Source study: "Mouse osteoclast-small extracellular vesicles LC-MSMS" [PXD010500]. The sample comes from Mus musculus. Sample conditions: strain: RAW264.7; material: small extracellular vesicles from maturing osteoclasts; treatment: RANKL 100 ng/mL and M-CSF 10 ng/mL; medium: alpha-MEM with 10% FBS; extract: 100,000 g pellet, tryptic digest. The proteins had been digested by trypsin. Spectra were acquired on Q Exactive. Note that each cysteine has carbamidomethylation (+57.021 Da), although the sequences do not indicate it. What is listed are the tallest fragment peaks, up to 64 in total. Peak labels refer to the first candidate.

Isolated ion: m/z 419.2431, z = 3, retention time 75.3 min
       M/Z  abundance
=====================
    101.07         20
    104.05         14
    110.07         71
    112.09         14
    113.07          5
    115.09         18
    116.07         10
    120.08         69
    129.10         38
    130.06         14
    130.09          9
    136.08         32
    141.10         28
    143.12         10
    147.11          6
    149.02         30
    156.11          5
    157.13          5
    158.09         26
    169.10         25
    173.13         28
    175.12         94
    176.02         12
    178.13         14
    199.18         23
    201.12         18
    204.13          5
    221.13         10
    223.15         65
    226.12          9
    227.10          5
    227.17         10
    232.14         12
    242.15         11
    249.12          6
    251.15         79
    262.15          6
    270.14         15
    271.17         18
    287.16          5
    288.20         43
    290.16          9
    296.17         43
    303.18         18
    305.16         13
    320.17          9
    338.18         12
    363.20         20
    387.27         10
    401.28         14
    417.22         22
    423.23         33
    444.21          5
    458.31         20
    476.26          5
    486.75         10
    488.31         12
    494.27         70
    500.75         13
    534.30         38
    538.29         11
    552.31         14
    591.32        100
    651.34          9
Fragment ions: 110.07 (imm. H); 112.09 (imm. R-NH3); 120.08 (imm. F); 141.10 (internal PA-CO); 158.09 (y1-NH3); 169.10 (internal PA); 173.13 (internal IS-CO); 175.12 (y1); 201.12 (internal IS); 221.13 (internal TF-CO); 223.15 (a2); 249.12 (internal TF); 251.15 (b2); 270.14 (internal PAT); 287.16 (y5-H2O++); 296.17 (y5++); 305.16 (y2-NH3); 320.17 (b3-H2O); 338.18 (b3); 423.23 (y3); 476.26 (y4-H2O); 494.27 (y4); 534.30 (b5-H2O); 552.31 (b5); 591.32 (y5)
Sequence: HISLTLPATFR
Reliability: 99%
Matched intensity: 61%
Backbone bonds with an ion: 7 of 10
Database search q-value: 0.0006
From protein: Multivesicular body subunit 12B (Mvb12b, Q6KAU4)
Position in protein: 220-230
Species: Mus musculus
Precursor neutral mass: 1254.707 Da